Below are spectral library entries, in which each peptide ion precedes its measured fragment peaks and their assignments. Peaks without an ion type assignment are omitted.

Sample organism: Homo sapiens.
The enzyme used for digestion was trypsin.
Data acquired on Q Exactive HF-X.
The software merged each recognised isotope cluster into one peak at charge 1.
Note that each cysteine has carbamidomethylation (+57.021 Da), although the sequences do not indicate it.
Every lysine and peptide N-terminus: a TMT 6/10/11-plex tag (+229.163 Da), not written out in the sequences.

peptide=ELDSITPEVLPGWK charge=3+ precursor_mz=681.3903
m=102.055;h=1.58 [imm. E]
m=155.081;h=5.90 [PG internal]
m=159.092;h=7.14 [imm. W]
m=171.113;h=1.06 [TP-28 internal]
m=183.113;h=1.56 [SI-18 internal]
m=199.108;h=13.70 [TP internal]
m=201.123;h=1.52 [SI internal]
m=227.103;h=38.31 [PE internal]
m=230.170;h=19.03 [tag ion]
m=326.171;h=17.16 [PEV internal]
m=328.150;h=4.22 [TPE internal]
m=331.218;h=1.48 [a1]
m=341.160;h=1.94 [PGW internal]
m=376.276;h=26.76 [y1]
m=399.224;h=1.14 [SITP internal]
m=439.255;h=1.21 [PEVL internal]
m=472.296;h=4.31 [b2]
m=545.329;h=2.20 [y2-17]
m=562.355;h=16.72 [y2]
m=587.324;h=21.48 [b3]
m=619.377;h=29.08 [y3]
m=646.361;h=1.95 [a4]
m=656.346;h=4.79 [b4-18]
m=674.356;h=27.27 [b4]
m=698.419;h=1.07 [y4-18]
m=716.429;h=100.00 [y4]
m=759.445;h=9.97 [a5]
m=769.430;h=6.29 [b5-18]
m=787.440;h=26.59 [b5]
m=829.513;h=6.72 [y5]
m=833.473;h=1.28 [y13-18^2]
m=860.494;h=3.54 [a6]
m=870.478;h=21.70 [b6-18]
m=888.488;h=47.44 [b6]
m=1086.588;h=3.22 [a8]
m=1096.567;h=6.56 [b8-18]
m=1114.584;h=19.76 [b8]
m=1185.658;h=1.15 [a9]
m=1213.653;h=4.14 [b9]
Estimated confidence: very strong

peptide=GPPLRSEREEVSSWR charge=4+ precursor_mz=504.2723
m=102.055;h=5.33 [imm. E]
m=112.087;h=2.89 [imm. R-17]
m=158.093;h=3.87 [y1-17]
m=159.092;h=11.07 [imm. W]
m=175.119;h=12.19 [y1]
m=230.170;h=18.85 [tag ion]
m=287.192;h=16.04 [b1]
m=361.198;h=2.36 [y2]
m=384.245;h=5.87 [b2]
m=448.230;h=4.72 [y3]
m=483.781;h=1.92 [b7^2]
m=535.262;h=13.79 [y4]
m=634.332;h=6.39 [y5]
m=763.374;h=2.29 [y6]
m=864.441;h=1.59 [y14^2]
m=892.416;h=1.92 [y7]
m=1105.632;h=5.80 [b8-17]
m=1122.659;h=2.41 [b8]
m=1234.675;h=9.27 [b9-17]
m=1264.591;h=9.52 [y10]
m=1352.748;h=7.07 [a10]
m=1363.719;h=13.93 [b10-17]
m=1380.743;h=6.09 [b10]
m=1403.668;h=8.51 [y11-17]
m=1516.751;h=4.15 [y12-17]
m=1538.850;h=3.17 [a12]
m=1566.847;h=2.28 [b12]
m=1613.806;h=7.86 [y13-17]
m=1625.882;h=8.65 [a13]
m=1653.874;h=5.93 [b13]
m=1710.859;h=2.65 [y14-17]
m=1727.884;h=2.73 [y14]
m=2014.069;h=100.00 [prec]
Estimated confidence: very strong

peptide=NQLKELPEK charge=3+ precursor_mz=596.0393
m=102.055;h=1.99 [imm. E]
m=230.170;h=50.02 [tag ion]
m=316.222;h=2.19 [a1]
m=344.214;h=5.54 [b1]
m=376.276;h=20.27 [y1]
m=444.276;h=1.57 [a2]
m=472.272;h=4.92 [b2]
m=487.308;h=2.30 [y2-18]
m=505.316;h=8.78 [y2]
m=585.355;h=3.62 [b3]
m=602.371;h=23.73 [y3]
m=715.458;h=4.66 [y4]
m=844.499;h=3.16 [y5]
m=914.619;h=1.78 [a4]
m=942.612;h=4.76 [b4]
m=1043.661;h=7.50 [a5]
m=1071.656;h=27.39 [b5]
m=1156.746;h=7.83 [a6]
m=1184.739;h=15.14 [b6]
m=1201.756;h=3.54 [y6]
m=1314.840;h=3.06 [y7]
m=1442.899;h=1.68 [y8]
m=1786.104;h=100.00 [prec]
Estimated confidence: very strong

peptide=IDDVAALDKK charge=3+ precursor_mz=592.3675
m=230.170;h=66.68 [tag ion]
m=315.259;h=6.56 [a1]
m=343.255;h=6.74 [b1]
m=376.276;h=14.66 [y1]
m=458.282;h=9.13 [b2]
m=573.308;h=19.59 [b3]
m=672.376;h=6.74 [b4]
m=733.534;h=22.72 [y2]
m=743.415;h=6.74 [b5]
m=814.455;h=4.32 [b6]
m=1032.686;h=4.93 [y5]
m=1042.565;h=7.83 [b8]
m=1103.720;h=6.95 [y6]
m=1202.788;h=11.02 [y7]
m=1317.814;h=6.86 [y8]
m=1432.842;h=7.28 [y9]
m=1775.092;h=100.00 [prec]
Estimated confidence: very strong